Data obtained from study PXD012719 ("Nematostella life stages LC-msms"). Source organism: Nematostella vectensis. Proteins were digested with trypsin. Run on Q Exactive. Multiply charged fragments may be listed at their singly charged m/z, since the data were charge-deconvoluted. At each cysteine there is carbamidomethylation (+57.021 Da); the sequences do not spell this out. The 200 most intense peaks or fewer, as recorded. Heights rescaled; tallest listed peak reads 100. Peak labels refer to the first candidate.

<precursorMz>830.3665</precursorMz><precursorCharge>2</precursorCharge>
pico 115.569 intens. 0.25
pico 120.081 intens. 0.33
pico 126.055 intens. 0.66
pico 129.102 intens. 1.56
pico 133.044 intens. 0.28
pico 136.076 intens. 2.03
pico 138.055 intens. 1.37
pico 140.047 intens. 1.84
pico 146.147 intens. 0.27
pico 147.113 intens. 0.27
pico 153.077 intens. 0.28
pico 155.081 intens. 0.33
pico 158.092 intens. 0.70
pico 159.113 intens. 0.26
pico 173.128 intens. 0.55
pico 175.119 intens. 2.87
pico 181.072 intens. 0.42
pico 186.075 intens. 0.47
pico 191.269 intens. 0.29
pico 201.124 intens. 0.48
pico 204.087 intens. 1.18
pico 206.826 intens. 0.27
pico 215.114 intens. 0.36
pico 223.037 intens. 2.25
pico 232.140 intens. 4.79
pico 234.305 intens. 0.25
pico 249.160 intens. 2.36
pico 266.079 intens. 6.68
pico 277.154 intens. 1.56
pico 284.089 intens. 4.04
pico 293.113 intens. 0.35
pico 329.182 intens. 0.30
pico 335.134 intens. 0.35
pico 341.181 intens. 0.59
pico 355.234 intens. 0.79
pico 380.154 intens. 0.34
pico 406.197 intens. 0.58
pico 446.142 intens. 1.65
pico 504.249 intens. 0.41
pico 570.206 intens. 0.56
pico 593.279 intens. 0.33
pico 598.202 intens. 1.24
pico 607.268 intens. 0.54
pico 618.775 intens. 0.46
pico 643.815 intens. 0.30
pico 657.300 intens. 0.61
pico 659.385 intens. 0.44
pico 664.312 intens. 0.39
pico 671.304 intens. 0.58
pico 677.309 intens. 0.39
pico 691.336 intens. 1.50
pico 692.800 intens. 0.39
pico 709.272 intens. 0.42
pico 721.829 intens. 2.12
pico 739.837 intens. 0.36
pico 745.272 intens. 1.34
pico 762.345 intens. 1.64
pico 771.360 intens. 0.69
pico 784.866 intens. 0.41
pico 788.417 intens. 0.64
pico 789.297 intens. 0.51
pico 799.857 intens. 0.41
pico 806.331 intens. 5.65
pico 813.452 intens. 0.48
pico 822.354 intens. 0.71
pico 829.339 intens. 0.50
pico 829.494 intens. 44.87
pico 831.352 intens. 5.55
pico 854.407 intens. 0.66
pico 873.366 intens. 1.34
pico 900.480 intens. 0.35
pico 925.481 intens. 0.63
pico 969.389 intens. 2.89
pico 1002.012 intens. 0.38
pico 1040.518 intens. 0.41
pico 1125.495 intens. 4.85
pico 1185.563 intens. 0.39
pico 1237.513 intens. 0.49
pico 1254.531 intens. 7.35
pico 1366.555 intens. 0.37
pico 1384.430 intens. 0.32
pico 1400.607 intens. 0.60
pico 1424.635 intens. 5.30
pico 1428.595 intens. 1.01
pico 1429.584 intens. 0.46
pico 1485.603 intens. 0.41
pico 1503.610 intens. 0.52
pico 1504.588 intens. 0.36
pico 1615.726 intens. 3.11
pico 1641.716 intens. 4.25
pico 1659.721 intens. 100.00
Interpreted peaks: 133.044: Imm-C(cam), 136.076: Imm-Y, 158.092: y1-NH3, 175.119: y1, 215.114: y2-NH3, 232.140: y2, 249.160: a2, 277.154: b2, 406.197: b3, 618.775: y10-H2O²⁺, 691.336: b5, 709.272: y6, 789.297: y7-NH3, 806.331: y7, 854.407: b6, 969.389: y8, 1125.495: y9, 1237.513: y10-NH3, 1254.531: y10, 1366.555: y11-NH3, 1428.595: b11, 1485.603: b12, 1659.721: precursor
Rank 1: LYEERYPGCMEGR - 0.99
Modifications: only the fixed ones
Precursor error: +0.2 ppm
Bond coverage: 8 of 12
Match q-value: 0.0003
Source protein: phosphoenolpyruvate carboxykinase (GTP) (NEMVEDRAFT_v1g166171, A7S417)
Protein positions: 122-134
Measured neutral mass: 1658.718 Da
Order taken from the database: L1-Y2, G8-E11